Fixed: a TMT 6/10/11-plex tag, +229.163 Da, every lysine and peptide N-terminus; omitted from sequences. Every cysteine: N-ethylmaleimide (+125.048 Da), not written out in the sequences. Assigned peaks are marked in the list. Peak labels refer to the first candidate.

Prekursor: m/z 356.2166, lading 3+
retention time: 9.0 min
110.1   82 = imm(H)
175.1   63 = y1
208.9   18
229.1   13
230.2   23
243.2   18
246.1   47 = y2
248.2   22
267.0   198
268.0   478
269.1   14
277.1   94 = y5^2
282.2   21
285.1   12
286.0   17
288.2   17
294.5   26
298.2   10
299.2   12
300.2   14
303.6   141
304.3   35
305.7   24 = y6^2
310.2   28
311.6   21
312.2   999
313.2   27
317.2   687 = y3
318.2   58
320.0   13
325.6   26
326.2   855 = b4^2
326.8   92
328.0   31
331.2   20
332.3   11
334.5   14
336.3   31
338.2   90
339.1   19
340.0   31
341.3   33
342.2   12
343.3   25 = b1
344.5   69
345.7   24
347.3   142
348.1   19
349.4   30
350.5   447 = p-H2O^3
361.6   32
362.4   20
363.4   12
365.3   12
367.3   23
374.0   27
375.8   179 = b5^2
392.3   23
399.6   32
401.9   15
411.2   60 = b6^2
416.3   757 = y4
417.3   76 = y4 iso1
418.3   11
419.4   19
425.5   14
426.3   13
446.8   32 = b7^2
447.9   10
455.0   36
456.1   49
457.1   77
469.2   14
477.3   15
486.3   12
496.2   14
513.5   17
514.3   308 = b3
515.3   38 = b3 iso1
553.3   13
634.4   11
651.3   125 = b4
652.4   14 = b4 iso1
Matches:
- INGHVAAR: very strong, 99%
Modified residues: only the fixed ones
Chemical formula: C43[13C]4H80N15[15N]O12
Explained intensity: 53%
Bonds covered: 7 of 7
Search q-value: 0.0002
Species: Mus musculus
Residues whose order the peaks leave open: none

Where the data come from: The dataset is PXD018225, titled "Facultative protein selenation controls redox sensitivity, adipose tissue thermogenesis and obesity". This sample is of Mus musculus origin. Protease for the digest: trypsin. Data were collected with CID fragmentation on LTQ Orbitrap Velos. MS2 resolution: low (0.5 m/z tolerance).